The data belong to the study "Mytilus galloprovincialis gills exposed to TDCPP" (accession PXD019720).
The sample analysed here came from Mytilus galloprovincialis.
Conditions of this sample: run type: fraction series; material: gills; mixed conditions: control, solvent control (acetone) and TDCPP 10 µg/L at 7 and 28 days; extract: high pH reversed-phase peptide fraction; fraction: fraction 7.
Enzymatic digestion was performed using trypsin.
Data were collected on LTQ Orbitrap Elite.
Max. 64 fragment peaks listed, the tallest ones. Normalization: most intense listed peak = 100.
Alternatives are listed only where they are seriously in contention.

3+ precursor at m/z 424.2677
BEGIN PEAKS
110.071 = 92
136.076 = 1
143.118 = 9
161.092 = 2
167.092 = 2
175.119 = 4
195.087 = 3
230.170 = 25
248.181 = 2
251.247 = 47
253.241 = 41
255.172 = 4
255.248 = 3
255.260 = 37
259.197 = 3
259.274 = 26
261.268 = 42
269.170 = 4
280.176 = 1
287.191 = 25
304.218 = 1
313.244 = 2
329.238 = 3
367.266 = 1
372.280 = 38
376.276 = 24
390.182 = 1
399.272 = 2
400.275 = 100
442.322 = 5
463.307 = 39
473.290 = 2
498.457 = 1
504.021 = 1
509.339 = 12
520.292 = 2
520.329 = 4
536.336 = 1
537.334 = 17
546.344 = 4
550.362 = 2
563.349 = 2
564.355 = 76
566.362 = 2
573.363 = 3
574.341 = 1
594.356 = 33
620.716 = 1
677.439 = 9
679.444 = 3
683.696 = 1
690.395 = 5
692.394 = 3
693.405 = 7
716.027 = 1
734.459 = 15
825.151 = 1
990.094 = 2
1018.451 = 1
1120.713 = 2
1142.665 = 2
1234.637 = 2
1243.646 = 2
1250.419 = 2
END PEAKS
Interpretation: [TMT6plex]-GLHGITSK[TMT6plex] - confident, 99%
Modifications: a TMT 6/10/11-plex tag on the N-terminus and a TMT 6/10/11-plex tag on K8; Mass error: +0.2 ppm; Cleavages seen: 7 of 7; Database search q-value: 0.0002; Species: Mytilus galloprovincialis; Neutral mass: 1269.781 Da; Order not fixed by the main ion series: none
Fragment matches:
110.071: H immonium
167.092: HG-CO internal
195.087: HG internal
230.170: whole tag
259.197: a1
269.170: b3^2
287.191: b1
372.280: a2
376.276: y1
400.275: b2
463.307: y2
509.339: a3
537.334: b3
546.344: y3-H2O
564.355: y3
566.362: a4
594.356: b4
677.439: y4
734.459: y5